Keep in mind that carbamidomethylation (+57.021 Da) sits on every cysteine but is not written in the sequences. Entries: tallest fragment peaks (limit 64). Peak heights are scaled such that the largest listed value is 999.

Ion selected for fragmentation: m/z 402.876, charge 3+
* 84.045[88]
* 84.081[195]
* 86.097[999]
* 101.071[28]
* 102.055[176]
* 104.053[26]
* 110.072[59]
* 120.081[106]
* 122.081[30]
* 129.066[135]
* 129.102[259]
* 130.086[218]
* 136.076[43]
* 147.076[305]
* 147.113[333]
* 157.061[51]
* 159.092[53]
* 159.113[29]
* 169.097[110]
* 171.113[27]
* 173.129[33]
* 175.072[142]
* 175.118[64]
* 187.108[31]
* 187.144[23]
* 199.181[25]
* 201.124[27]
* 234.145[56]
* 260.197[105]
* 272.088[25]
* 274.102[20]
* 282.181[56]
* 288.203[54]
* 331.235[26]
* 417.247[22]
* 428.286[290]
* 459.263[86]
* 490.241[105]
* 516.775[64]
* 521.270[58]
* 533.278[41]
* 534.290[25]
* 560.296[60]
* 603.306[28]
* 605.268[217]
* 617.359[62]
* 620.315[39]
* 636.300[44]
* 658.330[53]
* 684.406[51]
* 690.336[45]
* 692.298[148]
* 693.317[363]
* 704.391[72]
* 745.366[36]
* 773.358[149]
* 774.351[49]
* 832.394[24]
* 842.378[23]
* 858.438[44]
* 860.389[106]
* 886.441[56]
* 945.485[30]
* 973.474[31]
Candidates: {"SSDAFRDPAIK": "confident"}
Modifications: none | Molecular formula: C52H83N15O18 | Theoretical neutral mass: 1205.6041 Da | Explained intensity: 56% | Backbone bonds with an ion: 7 of 10 | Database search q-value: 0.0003 | Source protein: Collagen alpha-1(XII) chain (COL12A1, Q99715) | Protein positions: 553-563 | Measured neutral mass: 1205.606 Da | Stretches of unproven order: A4-D7
Fragment ions:
* 84.045[88] unknown
* 84.081[195] Imm-K-NH3
* 86.097[999] Imm-L/I
* 101.071[28] unknown
* 102.055[176] unknown
* 104.053[26] unknown
* 110.072[59] unknown
* 120.081[106] Imm-F
* 122.081[30] unknown
* 129.066[135] unknown
* 129.102[259] y1-H2O
* 130.086[218] y1-NH3
* 136.076[43] unknown
* 147.076[305] a2
* 147.113[333] y1
* 157.061[51] b2-H2O
* 159.092[53] unknown
* 159.113[29] unknown
* 169.097[110] int. PA
* 171.113[27] unknown
* 173.129[33] unknown
* 175.072[142] b2
* 175.118[64] unknown
* 187.108[31] unknown
* 187.144[23] unknown
* 199.181[25] unknown
* 201.124[27] unknown
* 234.145[56] unknown
* 260.197[105] y2
* 272.088[25] b3-H2O
* 274.102[20] int. SDA
* 282.181[56] int. PAI
* 288.203[54] unknown
* 331.235[26] y3
* 417.247[22] unknown
* 428.286[290] y4
* 459.263[86] y8^2
* 490.241[105] int. DAFR
* 516.775[64] y9^2
* 521.270[58] unknown
* 533.278[41] unknown
* 534.290[25] unknown
* 560.296[60] y10^2
* 603.306[28] unknown
* 605.268[217] unknown
* 617.359[62] unknown
* 620.315[39] unknown
* 636.300[44] unknown
* 658.330[53] unknown
* 684.406[51] unknown
* 690.336[45] unknown
* 692.298[148] unknown
* 693.317[363] unknown
* 704.391[72] unknown
* 745.366[36] unknown
* 773.358[149] unknown
* 774.351[49] unknown
* 832.394[24] unknown
* 842.378[23] unknown
* 858.438[44] unknown
* 860.389[106] unknown
* 886.441[56] unknown
* 945.485[30] unknown
* 973.474[31] unknown

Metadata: Source organism: Homo sapiens. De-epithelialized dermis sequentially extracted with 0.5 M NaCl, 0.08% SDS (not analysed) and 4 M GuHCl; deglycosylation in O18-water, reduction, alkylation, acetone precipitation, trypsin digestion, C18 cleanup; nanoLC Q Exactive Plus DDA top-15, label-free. Recorded for this sample: material: dermis (de-epithelialized skin); extract: 0.5 M sodium chloride (loosely bound ECM fraction). Enzymatic digestion was performed using trypsin.